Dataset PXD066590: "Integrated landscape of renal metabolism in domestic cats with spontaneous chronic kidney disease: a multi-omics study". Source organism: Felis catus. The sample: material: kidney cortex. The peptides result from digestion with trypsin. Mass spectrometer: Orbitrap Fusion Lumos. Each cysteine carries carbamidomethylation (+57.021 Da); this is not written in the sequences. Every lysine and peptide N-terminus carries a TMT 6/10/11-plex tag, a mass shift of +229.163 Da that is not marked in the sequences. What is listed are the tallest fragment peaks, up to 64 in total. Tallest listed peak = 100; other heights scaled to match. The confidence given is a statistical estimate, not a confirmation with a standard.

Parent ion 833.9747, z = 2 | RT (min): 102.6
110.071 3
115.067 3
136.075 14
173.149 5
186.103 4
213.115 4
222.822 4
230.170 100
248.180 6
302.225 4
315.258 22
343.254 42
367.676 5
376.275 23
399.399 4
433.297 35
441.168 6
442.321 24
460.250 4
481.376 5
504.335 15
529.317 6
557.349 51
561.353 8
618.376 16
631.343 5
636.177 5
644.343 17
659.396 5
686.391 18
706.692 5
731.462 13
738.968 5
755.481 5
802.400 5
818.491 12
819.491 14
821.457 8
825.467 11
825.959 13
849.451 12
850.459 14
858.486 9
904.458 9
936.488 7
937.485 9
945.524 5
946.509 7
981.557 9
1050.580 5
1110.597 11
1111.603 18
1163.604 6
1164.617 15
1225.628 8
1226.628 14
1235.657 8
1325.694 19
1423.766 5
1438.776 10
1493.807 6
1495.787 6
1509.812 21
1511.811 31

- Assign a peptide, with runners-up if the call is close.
  LVDEYSLNAGK
Confidence: 0.99

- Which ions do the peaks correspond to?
  376.275: y1; 433.297: y2; 504.335: y3; 618.376: y4; 731.462: y5; 818.491: y6; 981.557: y7; 1110.597: y8; 1225.628: y9; 343.254: b1; 442.321: b2; 557.349: b3; 686.391: b4; 849.451: b5; 936.488: b6; 1163.604: b8; 315.258: a1; 821.457: a5; 825.467: prec-NH3++; 136.075: imm Y; 230.170: whole tag

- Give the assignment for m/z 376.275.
  The ion observed at m/z 376.275 is y1. It represents the last residue (K), charge 1+.

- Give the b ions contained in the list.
  b1, b2, b3, b4, b5, b6 and b8.

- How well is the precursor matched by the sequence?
  Referenced to the computed m/z of 833.9744, the error is +0.3 ppm.

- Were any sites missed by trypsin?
  Zero missed sites.